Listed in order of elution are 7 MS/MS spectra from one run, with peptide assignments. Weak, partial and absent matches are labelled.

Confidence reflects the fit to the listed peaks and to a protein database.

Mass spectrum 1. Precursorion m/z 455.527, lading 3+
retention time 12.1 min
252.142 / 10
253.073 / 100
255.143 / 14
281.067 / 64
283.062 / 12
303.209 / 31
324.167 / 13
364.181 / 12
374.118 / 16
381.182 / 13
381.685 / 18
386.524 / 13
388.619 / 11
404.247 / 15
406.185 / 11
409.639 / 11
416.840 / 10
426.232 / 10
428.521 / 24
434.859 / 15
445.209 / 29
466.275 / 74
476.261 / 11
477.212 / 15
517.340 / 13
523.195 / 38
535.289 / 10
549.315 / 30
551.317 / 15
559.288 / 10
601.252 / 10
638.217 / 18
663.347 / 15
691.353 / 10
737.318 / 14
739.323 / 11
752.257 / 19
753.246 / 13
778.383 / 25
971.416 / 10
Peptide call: C[Pyro-carbamidomethyl]HLEDNM[Oxidation]YKR
Estimated confidence: 75%
Peak assignments: 253.073 [a_2], 281.067 [b_2], 303.209 [y_2], 364.181 [y_5^2], 466.275 [y_3], 477.212 [y_7-H2O^2], 523.195 [b_4], 638.217 [b_5], 663.347 [y_5-CH4SO], 752.257 [b_6], 971.416 [y_7]

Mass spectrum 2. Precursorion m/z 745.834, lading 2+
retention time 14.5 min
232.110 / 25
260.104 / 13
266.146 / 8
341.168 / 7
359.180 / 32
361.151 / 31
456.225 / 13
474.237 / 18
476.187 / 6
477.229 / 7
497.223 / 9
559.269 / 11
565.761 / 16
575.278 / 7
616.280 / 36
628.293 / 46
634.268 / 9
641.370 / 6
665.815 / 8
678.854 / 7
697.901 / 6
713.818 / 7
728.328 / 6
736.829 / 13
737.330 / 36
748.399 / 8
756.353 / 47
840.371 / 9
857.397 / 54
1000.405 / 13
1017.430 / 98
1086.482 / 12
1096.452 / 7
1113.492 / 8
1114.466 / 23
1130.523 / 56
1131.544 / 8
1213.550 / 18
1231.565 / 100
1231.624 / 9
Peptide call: C[Carbamidomethyl]VTLC[Carbamidomethyl]TQGGHW[Oxidation]R
Estimated confidence: 70%
Peak assignments: 232.110 [a_2], 260.104 [b_2], 359.180 [y_2-H2O], 361.151 [b_3], 456.225 [b_4-H2O], 474.237 [b_4], 497.223 [y_3-NH3], 565.761 [y_9^2], 616.280 [y_10^2], 628.293 [y_5], 634.268 [b_5], 665.815 [y_11^2], 736.829 [prec-H2O^2], 737.330 [prec-NH3^2], 756.353 [y_6], 840.371 [y_7-NH3], 857.397 [y_7], 1000.405 [y_8-NH3], 1017.430 [y_8], 1086.482 [a_10], 1096.452 [b_10-H2O], 1113.492 [y_9-NH3], 1114.466 [b_10], 1130.523 [y_9], 1213.550 [y_10-H2O], 1231.565 [y_10]

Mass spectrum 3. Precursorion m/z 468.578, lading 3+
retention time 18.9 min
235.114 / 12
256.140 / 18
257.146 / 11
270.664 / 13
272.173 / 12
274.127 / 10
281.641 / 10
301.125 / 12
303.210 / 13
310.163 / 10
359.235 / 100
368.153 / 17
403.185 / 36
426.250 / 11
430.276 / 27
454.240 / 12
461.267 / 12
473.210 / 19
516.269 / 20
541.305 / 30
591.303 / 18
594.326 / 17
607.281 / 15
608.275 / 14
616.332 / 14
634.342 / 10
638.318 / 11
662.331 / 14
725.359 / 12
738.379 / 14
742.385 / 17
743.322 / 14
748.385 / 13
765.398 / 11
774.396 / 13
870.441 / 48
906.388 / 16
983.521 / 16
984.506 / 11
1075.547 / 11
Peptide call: HPWLGASNQ[Ammonia-loss]ALAR
Estimated confidence: 45%
Next best: HPWLGASN[Ammonia-loss]QALAR [30%]
The site of the modification is ambiguous.
Peak assignments, assuming the first: 235.114 [b_2], 359.235 [y_3], 403.185 [b_3-H2O], 430.276 [y_4], 454.240 [int. PWLG], 516.269 [b_4-H2O], 541.305 [y_5], 591.303 [b_5], 634.342 [a_6], 638.318 [y_6-NH3], 662.331 [b_6], 725.359 [y_7-NH3], 742.385 [y_7], 870.441 [y_9], 983.521 [y_10]

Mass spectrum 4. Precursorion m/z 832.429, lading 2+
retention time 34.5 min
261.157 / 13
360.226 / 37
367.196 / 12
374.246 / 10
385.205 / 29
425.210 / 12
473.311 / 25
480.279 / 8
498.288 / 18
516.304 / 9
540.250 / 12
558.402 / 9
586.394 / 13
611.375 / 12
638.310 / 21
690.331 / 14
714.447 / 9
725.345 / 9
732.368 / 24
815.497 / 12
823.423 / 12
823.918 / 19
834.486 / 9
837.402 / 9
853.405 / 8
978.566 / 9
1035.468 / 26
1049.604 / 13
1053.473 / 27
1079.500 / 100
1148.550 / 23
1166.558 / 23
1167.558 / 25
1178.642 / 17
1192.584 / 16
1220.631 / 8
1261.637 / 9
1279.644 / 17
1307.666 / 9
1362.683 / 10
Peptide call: SITT[Dehydrated]IIDTFHQYSR
Estimated confidence: 80%
Next best: SIT[Dehydrated]TIIDTFHQYSR [10%]
The site of the modification is ambiguous.
Protein match: Protein S100-A9 (S100a9, P31725)
Residues: 12-25
Peak assignments, assuming the first: 367.196 [b_4-H2O], 385.205 [b_4], 425.210 [y_3], 480.279 [b_5-H2O], 498.288 [b_5], 611.375 [b_6], 690.331 [y_5], 732.368 [y_12^2], 823.423 [prec-H2O^2], 823.918 [prec-NH3^2], 837.402 [y_6], 1035.468 [y_8-H2O], 1053.473 [y_8], 1148.550 [y_9-H2O], 1166.558 [y_9], 1167.558 [y_9 13C], 1261.637 [y_10-H2O], 1279.644 [y_10], 1362.683 [y_11]

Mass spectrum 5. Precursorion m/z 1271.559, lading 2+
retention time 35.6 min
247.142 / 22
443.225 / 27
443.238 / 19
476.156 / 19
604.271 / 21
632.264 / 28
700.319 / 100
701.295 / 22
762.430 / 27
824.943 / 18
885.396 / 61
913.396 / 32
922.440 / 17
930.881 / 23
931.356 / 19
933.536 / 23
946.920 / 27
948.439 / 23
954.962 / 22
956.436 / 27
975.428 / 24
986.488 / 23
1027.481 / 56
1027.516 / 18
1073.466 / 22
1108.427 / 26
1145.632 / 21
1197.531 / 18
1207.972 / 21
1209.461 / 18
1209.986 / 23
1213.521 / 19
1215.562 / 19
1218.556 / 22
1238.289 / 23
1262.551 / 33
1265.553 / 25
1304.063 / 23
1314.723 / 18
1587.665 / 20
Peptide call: WVDGSSW[Oxidation]NFAYWAAGQPC[Carbamidomethyl]PGGGR
Estimated confidence: 20%
Next best: W[Oxidation]VDGSSWNFAYWAAGQPC[Carbamidomethyl]PGGGR [10%]; WVDGSSWNFAYW[Oxidation]AAGQPC[Carbamidomethyl]PGGGR [5%]
The site of the modification is ambiguous.
Peak assignments, assuming the first: 443.238 [y_5], 604.271 [a_6], 632.264 [b_6], 700.319 [y_7], 885.396 [y_9], 931.356 [b_8-NH3], 956.436 [y_10], 1027.481 [y_11], 1262.551 [prec-H2O^2]

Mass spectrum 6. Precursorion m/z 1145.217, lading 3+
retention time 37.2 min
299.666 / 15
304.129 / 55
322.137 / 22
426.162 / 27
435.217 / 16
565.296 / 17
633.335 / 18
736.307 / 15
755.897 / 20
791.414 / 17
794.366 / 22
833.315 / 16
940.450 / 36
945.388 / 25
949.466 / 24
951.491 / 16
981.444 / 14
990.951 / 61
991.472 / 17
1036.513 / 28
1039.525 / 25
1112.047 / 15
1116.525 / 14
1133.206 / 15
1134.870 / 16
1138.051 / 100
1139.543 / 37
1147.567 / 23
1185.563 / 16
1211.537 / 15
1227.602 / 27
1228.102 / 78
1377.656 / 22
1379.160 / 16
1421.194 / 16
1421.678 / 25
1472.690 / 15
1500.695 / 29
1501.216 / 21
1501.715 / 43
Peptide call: ASYIGTSNWSGSYFTETAGTSLLVTQN[Deamidated]GHGGLR
Estimated confidence: 80%
Next best: ASYIGTSNWSGSYFTETAGTSLLVTQ[Deamidated]NGHGGLR [10%]
The site of the modification is ambiguous.
Protein match: 5'-3' exonuclease PLD3 (Pld3, O35405)
Residues: 423-455
Peak assignments, assuming the first: 304.129 [b_3-H2O], 322.137 [b_3], 435.217 [b_4], 755.897 [y_15^2], 791.414 [y_16^2], 794.366 [b_8], 940.450 [y_9], 1039.525 [y_10], 1112.047 [y_21^2], 1139.543 [prec-NH3^3], 1211.537 [b_12], 1227.602 [y_24^2], 1377.656 [y_26^2], 1421.194 [y_27^2]

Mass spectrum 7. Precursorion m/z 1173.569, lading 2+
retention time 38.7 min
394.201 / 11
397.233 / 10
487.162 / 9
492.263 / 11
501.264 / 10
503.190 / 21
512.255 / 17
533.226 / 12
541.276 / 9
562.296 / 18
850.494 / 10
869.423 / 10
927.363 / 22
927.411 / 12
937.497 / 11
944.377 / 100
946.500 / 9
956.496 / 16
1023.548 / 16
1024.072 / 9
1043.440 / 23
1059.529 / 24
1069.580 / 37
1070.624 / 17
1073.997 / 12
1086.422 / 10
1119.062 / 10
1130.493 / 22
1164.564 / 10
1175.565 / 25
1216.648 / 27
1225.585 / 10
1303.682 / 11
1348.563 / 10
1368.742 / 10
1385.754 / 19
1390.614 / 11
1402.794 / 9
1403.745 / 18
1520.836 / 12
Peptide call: SLGLKDDNIIFSVPTDQC[Carbamidomethyl]ID[Dehydrated]N
Estimated confidence: 25%
Next best: SLGLKDDNIIFSVPT[Dehydrated]DQC[Carbamidomethyl]IDN [5%]; SLGLKDDNIIFSVPTD[Dehydrated]QC[Carbamidomethyl]IDN [5%]
The site of the modification is ambiguous.
Peak assignments, assuming the first: 503.190 [y_4], 944.377 [y_8], 956.496 [b_9], 1043.440 [y_9], 1069.580 [b_10], 1164.564 [prec-H2O^2], 1216.648 [b_11], 1303.682 [b_12], 1390.614 [y_12]

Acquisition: Taxon: Mus musculus. Sample conditions: material: spleen macrophages; health: beta-thalassemia; genotype: Hbbth3/+ (heterozygous beta1/beta2 globin deletion). Proteins were cut into peptides with trypsin. Spectrometer: timsTOF Pro 2.